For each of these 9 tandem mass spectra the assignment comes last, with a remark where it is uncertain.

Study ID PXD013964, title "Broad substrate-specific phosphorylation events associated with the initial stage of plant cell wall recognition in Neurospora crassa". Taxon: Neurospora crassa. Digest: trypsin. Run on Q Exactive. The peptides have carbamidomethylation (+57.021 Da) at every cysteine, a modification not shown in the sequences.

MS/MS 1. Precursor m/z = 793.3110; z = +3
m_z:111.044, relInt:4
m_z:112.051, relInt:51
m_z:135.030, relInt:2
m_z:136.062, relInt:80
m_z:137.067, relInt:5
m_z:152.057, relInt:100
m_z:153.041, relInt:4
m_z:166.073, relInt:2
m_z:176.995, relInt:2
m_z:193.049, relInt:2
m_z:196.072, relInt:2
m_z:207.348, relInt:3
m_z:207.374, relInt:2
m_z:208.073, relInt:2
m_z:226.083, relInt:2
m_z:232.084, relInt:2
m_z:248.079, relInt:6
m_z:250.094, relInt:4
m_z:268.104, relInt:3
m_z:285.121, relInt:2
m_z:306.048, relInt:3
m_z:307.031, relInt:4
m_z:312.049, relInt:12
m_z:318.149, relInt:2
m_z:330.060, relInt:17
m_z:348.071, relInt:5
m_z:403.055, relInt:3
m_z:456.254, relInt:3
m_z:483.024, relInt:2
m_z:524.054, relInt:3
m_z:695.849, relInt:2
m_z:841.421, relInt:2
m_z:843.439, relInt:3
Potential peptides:
- GSSAPADDSDSM[Oxidation]TES[Phospho]PQQNGATK selected as M+1 [very low]
Annotated peaks: b(4)-H2O = 285.121, y(8) = 843.439

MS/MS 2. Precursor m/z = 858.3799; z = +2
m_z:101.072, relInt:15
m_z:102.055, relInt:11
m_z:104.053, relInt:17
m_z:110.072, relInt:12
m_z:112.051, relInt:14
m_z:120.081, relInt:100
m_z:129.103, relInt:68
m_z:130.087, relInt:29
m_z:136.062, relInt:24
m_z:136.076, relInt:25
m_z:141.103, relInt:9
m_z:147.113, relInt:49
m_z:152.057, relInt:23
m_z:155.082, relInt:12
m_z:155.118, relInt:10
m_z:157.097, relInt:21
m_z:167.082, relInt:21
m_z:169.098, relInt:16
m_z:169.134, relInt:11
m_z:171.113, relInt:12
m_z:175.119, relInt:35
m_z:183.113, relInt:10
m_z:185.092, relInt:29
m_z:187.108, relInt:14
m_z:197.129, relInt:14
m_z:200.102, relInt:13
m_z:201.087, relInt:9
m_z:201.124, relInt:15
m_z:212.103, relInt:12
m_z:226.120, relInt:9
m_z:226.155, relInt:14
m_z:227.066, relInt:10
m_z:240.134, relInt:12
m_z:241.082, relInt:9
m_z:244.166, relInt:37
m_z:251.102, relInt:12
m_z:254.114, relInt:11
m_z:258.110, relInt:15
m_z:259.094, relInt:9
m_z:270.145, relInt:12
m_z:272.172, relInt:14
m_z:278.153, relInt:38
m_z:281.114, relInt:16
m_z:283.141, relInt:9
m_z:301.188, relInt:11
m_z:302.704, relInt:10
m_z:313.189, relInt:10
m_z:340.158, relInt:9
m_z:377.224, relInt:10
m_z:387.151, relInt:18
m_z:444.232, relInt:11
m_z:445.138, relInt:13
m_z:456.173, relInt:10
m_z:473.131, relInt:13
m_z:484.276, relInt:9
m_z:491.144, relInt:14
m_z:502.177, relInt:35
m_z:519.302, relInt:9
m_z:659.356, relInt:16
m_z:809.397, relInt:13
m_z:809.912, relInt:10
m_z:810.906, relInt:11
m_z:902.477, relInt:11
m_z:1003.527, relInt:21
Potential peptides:
- PSSDDITSGVSKMS[Phospho]PK [high]
- PSSDDITSGVS[Phospho]KMSPK [very low]
Same sequence; the site is what is uncertain.
Annotated peaks under the best match: Imm-M = 104.053, y(1)-H2O = 129.103, y(1)-NH3 = 130.087, y(1) = 147.113, a(2) = 157.097, b(2)-H2O = 167.082, b(2) = 185.092, y(2)-H2O = 226.155, y(2) = 244.166, b(3)-H2O = 254.114, y(3)-H3PO4 = 313.189, b(4) = 387.151, y(4)-H3PO4 = 444.232, b(5) = 502.177, y(6)-H3PO4 = 659.356, p-H3PO4(2+) = 809.397, y(9)-H3PO4 = 902.477, y(10)-H3PO4 = 1003.527

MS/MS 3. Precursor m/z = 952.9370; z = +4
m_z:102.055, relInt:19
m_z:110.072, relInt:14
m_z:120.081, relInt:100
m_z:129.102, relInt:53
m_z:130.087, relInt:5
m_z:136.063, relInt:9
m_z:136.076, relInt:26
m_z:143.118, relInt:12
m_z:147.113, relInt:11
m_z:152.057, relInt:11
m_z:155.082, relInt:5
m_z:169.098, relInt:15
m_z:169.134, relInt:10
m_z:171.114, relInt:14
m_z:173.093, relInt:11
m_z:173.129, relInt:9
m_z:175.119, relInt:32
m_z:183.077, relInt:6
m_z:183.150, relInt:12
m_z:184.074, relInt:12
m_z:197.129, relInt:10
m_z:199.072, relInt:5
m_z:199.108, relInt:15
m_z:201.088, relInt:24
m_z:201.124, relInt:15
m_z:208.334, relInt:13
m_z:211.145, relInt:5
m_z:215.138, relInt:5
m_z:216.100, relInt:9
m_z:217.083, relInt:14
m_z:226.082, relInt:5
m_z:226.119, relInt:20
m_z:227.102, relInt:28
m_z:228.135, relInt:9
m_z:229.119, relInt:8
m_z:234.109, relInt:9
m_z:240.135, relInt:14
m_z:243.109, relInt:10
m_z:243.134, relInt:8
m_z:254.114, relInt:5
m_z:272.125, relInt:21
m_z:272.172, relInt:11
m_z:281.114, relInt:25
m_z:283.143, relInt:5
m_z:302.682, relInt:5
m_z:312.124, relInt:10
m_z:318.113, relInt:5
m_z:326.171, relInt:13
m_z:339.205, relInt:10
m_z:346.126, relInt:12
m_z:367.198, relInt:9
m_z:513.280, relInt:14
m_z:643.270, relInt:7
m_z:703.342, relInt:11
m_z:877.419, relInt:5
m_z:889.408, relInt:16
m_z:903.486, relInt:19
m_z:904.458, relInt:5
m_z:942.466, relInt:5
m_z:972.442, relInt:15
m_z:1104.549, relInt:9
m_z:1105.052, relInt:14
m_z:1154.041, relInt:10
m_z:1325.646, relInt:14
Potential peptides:
- EAAIENQSISEEAEPEVAMDLKPQKT[Phospho]GEAAAEADR selected as M+1 [moderate]
- EAAIEN[Deamidated]QSISEEAEPEVAMDLKPQKT[Phospho]GEAAAEADR [very low]
A deamidated peptide is hard to tell from a heavier isotope of the unmodified one.
Annotated peaks under the best match: a(1) = 102.055, a(2) = 173.093, y(1) = 175.119, b(2)-H2O = 183.077, b(2) = 201.088, b(3)-H2O = 254.114, b(3) = 272.125, AMD internal = 318.113, PEV internal = 326.171, SEE internal = 346.126, b(4)-H2O = 367.198, y(7) = 703.342, y(9) = 889.408, y(18)-H3PO4(2+) = 942.466, y(10)-H3PO4 = 972.442, y(21)-H3PO4(2+) = 1105.052, y(21)(2+) = 1154.041, y(13)-H3PO4 = 1325.646

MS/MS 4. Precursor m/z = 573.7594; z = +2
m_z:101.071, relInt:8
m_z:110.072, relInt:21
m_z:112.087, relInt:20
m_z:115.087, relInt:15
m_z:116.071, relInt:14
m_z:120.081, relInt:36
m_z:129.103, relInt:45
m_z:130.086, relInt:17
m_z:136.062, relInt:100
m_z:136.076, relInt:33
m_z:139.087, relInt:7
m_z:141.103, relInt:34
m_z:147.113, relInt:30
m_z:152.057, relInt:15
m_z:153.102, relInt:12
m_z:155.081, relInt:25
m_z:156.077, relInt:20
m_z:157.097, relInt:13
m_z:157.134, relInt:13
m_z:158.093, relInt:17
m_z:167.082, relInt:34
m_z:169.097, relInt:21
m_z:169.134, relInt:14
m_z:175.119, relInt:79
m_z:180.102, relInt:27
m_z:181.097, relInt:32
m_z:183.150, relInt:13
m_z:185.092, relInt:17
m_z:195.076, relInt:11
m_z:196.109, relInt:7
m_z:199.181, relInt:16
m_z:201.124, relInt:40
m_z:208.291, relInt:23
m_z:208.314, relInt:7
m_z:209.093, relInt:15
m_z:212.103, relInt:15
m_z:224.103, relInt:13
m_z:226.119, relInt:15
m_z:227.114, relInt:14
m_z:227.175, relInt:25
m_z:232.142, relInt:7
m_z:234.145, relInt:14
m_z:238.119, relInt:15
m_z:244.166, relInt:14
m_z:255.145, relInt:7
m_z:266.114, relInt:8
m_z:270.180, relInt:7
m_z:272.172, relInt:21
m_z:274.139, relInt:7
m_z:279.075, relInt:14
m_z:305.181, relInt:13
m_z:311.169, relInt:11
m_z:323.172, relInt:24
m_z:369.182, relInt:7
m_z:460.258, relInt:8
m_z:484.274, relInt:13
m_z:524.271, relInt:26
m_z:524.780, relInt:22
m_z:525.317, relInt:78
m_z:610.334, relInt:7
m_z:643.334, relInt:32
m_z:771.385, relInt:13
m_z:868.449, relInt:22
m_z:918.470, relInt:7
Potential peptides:
- PT[Phospho]PGAPWAGGR [very high]
Annotated peaks: Imm-R-NH3 = 112.087, y(1)-NH3 = 158.093, y(1) = 175.119, b(2)-H3PO4 = 181.097, y(2) = 232.142, b(2) = 279.075, p-H3PO4(2+) = 524.780, y(6) = 643.334, y(8) = 771.385, y(9) = 868.449

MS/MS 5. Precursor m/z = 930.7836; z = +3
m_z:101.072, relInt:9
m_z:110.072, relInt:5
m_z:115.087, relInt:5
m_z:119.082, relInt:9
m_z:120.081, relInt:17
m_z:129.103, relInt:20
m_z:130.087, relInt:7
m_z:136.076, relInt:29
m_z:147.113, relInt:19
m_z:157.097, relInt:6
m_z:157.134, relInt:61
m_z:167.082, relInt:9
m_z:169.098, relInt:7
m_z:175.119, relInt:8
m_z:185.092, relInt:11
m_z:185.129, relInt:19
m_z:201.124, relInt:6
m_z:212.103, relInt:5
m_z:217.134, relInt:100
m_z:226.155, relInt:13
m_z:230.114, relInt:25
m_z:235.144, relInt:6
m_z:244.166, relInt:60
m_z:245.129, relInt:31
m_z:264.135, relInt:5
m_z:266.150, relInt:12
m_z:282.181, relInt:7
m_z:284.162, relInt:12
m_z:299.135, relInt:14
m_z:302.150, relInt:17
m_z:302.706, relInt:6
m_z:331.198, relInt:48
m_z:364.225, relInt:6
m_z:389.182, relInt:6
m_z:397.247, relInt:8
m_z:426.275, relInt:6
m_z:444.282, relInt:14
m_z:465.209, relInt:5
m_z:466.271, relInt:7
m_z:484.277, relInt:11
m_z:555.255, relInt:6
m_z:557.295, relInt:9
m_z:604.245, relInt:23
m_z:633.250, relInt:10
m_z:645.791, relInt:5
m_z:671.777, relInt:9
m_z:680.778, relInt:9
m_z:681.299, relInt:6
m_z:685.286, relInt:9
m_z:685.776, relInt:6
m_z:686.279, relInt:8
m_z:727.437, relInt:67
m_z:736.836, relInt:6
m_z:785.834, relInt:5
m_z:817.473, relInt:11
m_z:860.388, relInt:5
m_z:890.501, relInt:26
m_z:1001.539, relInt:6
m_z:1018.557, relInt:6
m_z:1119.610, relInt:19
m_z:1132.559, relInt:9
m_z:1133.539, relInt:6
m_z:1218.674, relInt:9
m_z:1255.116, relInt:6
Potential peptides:
- ALPFGSEDARS[Phospho]PTYVTQYPSVLSPK [low]
- ALPFGS[Phospho]EDARSPTYVTQYPSVLSPK [very low]
- ALPFGSEDARSPT[Phospho]YVTQYPSVLSPK [very low]
Same sequence; the site is what is uncertain.
Annotated peaks under the best match: Imm-Q = 101.072, Imm-F = 120.081, y(1)-H2O = 129.103, y(1)-NH3 = 130.087, Imm-Y = 136.076, y(1) = 147.113, y(3)-H2O(2+) = 157.097, a(2) = 157.134, PS-H2O internal = 167.082, PS internal = 185.092, b(2) = 185.129, VT internal = 201.124, TQ-H2O internal = 212.103, PF-CO internal = 217.134, y(2)-H2O = 226.155, TQ internal = 230.114, y(2) = 244.166, PF internal = 245.129, PSV-H2O internal = 266.150, b(3) = 282.181, PSV internal = 284.162, PFG internal = 302.150, y(3) = 331.198, y(7)(2+) = 364.225, QYP internal = 389.182, PSVL internal = 397.247, y(4)-H2O = 426.275, y(4) = 444.282, PSVLS internal = 484.277, PFGSED internal = 633.250, y(7) = 727.437, y(8) = 890.501, y(9)-NH3 = 1001.539, y(9) = 1018.557, y(10) = 1119.610, y(21)-H3PO4(2+) = 1132.559, y(11) = 1218.674

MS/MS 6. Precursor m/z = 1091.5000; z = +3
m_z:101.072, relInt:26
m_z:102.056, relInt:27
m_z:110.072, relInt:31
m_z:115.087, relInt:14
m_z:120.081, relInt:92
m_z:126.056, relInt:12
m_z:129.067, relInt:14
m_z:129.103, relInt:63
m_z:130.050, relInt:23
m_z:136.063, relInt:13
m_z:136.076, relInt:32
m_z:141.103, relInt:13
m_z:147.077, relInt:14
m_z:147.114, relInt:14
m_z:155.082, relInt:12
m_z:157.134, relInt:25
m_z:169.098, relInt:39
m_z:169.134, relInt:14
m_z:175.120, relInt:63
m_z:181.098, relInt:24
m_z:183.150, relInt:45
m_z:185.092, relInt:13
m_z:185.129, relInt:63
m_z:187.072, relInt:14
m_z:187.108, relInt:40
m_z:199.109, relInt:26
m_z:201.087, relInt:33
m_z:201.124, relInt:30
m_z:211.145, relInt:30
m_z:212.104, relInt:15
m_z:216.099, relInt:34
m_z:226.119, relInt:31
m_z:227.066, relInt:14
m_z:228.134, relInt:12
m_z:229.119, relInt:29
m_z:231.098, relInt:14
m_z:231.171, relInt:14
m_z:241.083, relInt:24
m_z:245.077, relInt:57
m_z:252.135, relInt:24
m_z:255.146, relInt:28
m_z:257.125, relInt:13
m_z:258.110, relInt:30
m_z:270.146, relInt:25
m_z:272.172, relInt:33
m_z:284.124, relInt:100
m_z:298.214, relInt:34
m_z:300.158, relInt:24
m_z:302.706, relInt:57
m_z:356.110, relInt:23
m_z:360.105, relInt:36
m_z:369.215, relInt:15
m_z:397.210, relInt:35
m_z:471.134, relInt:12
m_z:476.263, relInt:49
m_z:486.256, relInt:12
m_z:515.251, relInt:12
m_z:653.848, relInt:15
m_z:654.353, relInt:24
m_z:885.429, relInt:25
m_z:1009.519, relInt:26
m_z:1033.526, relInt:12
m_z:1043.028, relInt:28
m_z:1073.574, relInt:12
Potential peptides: no confident match

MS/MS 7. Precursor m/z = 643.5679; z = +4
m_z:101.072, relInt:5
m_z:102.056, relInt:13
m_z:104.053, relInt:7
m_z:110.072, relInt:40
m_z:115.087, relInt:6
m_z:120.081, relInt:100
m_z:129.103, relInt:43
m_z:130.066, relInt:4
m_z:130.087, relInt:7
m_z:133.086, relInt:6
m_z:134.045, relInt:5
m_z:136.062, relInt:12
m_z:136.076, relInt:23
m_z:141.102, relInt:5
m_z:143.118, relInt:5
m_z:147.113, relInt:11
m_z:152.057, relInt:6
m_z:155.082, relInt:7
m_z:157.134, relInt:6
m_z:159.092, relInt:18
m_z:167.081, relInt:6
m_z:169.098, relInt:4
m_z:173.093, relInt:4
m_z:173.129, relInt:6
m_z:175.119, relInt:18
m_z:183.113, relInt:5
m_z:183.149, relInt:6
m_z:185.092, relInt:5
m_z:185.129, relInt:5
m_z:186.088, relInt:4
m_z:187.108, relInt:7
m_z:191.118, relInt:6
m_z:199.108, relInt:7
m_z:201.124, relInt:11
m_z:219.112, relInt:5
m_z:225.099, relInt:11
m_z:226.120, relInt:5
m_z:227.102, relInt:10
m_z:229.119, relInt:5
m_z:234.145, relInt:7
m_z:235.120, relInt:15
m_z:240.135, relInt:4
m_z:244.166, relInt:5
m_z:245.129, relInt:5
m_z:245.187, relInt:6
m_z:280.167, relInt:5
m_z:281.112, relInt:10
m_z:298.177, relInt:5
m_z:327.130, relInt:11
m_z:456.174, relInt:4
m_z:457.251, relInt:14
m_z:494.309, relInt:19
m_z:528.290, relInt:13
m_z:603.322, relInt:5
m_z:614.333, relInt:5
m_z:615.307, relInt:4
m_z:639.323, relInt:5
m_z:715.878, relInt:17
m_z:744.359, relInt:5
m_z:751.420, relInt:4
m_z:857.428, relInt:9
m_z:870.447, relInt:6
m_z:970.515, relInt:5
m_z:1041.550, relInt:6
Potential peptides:
- RAASAANLDATPEVNGRPIS[Phospho]QHSK selected as M+1 [moderate]
- RAASAANLDAT[Phospho]PEVNGRPISQHSK selected as M+1 [very low]
- RAASAANLDATPEVNGRPISQHS[Phospho]K selected as M+1 [very low]
Same sequence; the site is what is uncertain.
Annotated peaks under the best match: Imm-Q = 101.072, Imm-E = 102.056, Imm-H = 110.072, y(1)-H2O = 129.103, y(1)-NH3 = 130.087, y(1) = 147.113, y(2) = 234.145, b(5) = 457.251, b(6) = 528.290, y(13)-H3PO4(2+) = 715.878, b(9) = 870.447

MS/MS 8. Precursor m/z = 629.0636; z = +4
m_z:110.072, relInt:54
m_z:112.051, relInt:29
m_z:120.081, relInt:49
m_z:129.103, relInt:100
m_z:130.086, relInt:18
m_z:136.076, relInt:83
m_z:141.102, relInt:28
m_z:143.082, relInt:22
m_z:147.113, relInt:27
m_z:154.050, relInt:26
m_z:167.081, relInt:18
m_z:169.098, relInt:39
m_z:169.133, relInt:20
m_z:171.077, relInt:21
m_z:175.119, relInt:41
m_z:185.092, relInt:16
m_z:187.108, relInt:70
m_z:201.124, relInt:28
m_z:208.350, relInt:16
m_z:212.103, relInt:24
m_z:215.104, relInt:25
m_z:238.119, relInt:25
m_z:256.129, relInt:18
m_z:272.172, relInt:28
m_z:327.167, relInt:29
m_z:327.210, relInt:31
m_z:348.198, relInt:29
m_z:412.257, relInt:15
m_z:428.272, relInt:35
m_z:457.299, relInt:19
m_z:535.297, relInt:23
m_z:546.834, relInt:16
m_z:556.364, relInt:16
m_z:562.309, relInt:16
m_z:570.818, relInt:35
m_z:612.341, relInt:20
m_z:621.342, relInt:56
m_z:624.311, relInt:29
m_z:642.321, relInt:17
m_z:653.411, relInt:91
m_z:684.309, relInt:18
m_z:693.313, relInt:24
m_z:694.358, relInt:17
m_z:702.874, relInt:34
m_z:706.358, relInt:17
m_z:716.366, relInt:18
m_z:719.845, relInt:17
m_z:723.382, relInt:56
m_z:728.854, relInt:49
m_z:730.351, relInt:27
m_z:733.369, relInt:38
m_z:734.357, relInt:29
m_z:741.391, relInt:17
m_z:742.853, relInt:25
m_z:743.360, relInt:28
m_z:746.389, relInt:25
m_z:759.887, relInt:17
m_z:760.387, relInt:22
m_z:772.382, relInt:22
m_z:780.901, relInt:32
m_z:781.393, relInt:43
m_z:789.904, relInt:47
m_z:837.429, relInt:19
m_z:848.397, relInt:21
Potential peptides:
- KTNGPGSVIS[Phospho]SYTATTARPDRPR selected as M+1 [high]
- KTNGPGSVISS[Phospho]YTATTARPDRPR selected as M+1 [very low]
Same sequence; the site is what is uncertain.
Annotated peaks under the best match: Imm-Y = 136.076, y(1) = 175.119, GPG internal = 212.103, y(2) = 272.172, b(3)-NH3 = 327.167, y(3) = 428.272, y(9)(2+) = 535.297, y(10)-NH3(2+) = 562.309, y(10)(2+) = 570.818, y(11)-H2O(2+) = 612.341, y(11)(2+) = 621.342, y(16)(3+) = 624.311, b(7) = 642.321, y(12)-NH3(2+) = 694.358, y(12)(2+) = 702.874, b(8)-H2O = 723.382, b(8) = 741.391, y(13)(2+) = 746.389, y(14)-H3PO4(2+) = 780.901

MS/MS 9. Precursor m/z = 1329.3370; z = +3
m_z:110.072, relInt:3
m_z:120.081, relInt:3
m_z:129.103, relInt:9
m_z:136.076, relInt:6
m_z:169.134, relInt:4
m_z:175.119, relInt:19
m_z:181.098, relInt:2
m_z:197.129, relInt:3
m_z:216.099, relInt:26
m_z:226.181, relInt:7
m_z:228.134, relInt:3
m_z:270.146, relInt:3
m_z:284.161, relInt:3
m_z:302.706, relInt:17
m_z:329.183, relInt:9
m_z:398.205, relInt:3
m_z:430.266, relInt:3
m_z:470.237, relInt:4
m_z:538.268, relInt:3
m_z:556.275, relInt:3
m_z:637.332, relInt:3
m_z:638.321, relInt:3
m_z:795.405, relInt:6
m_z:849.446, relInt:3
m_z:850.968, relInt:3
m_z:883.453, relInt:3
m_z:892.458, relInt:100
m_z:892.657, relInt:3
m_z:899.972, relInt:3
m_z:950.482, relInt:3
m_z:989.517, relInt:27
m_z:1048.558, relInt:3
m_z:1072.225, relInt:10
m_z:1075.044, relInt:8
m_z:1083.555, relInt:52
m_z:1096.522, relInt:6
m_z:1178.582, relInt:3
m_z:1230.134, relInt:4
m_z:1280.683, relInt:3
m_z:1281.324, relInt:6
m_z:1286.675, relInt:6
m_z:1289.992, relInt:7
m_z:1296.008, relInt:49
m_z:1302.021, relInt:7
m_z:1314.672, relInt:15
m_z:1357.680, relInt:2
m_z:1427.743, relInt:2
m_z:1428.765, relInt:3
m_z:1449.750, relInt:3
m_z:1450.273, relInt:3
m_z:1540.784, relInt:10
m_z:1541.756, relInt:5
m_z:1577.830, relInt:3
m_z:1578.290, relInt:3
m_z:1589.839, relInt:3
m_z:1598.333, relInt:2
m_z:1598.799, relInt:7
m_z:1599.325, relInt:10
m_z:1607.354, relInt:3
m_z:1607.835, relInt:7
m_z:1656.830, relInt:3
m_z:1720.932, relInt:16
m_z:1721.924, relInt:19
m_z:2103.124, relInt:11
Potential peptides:
- TNLSASVPTLASERPLT[Phospho]PGLDSRPEPVEPQFVNTQR selected as M+2 [moderate]
- TNLSASVPTLASERPLTPGLDS[Phospho]RPEPVEPQFVNTQR selected as M+2 [very low]
Same sequence; the site is what is uncertain.
Annotated peaks under the best match: Imm-F = 120.081, VP-CO internal = 169.134, y(1) = 175.119, VP internal = 197.129, b(2) = 216.099, NL internal = 228.134, SVP internal = 284.161, b(3) = 329.183, b(4)-H2O = 398.205, SERP internal = 470.237, b(6)-H2O = 556.275, y(15)-H2O(2+) = 883.453, y(7) = 892.458, y(8) = 989.517, y(19)-NH3(2+) = 1075.044, y(19)(2+) = 1083.555, y(22)-H3PO4(2+) = 1230.134, b(25)-H3PO4(2+) = 1286.675, p-H3PO4(3+) = 1296.008, y(11) = 1314.672, b(14) = 1427.743, y(13) = 1540.784, y(28)-H2O(2+) = 1598.799, y(29)-H3PO4(2+) = 1607.354, b(17)-H3PO4 = 1720.932, b(17)-H3PO4+i = 1721.924, b(21)-H3PO4 = 2103.124